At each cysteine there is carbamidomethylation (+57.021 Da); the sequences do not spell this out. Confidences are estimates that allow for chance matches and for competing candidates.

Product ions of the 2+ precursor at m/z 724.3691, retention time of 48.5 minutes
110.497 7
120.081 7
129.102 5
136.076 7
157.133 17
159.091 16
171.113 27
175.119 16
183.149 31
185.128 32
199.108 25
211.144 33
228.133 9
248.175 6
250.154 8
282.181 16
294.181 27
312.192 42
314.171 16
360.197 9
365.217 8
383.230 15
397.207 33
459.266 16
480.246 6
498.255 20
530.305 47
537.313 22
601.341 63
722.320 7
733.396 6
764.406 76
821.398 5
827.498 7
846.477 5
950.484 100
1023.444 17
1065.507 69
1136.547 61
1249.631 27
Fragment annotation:
m/z 175.12: y1+ +R
m/z 360.20: y3+ +QG
m/z 459.27: y4+ +V
m/z 530.31: y5+ +A
m/z 601.34: y6+ +A
m/z 764.41: y7+ +Y
m/z 950.48: y8+ +W
m/z 1065.51: y9+ +D
m/z 1136.55: y10+ +A
m/z 1249.63: y11+ +L
m/z 199.11: b2+ +TP
m/z 312.19: b3+ +L
m/z 383.23: b4+ +A
m/z 498.26: b5+ +D
m/z 294.18: b3-H2O+
m/z 365.22: b4-H2O+
m/z 480.25: b5-H2O+
m/z 171.11: a2+
m/z 157.13: internal-LA-CO
m/z 183.15: internal-PL-CO
m/z 185.13: internal-LA
m/z 211.14: internal-PL
m/z 228.13: internal-VQ
m/z 282.18: internal-PLA
m/z 397.21: internal-PLAD
m/z 136.08: immonium Y
m/z 159.09: immonium W
ID: TPLADWYAAVQGR
Confidence: firm, 99%
Molecular formula: C66H98N18O19; Calculated mass: 1446.7256 Da; Precursor mass error: -1.3 ppm; Intensity explained: 88%; Species: Homo sapiens; Neutral mass: 1446.724 Da; Residues whose order the peaks leave open: T1-P2, Q11-G12

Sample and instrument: Taxon: Homo sapiens. Fragmentation was carried out by HCD.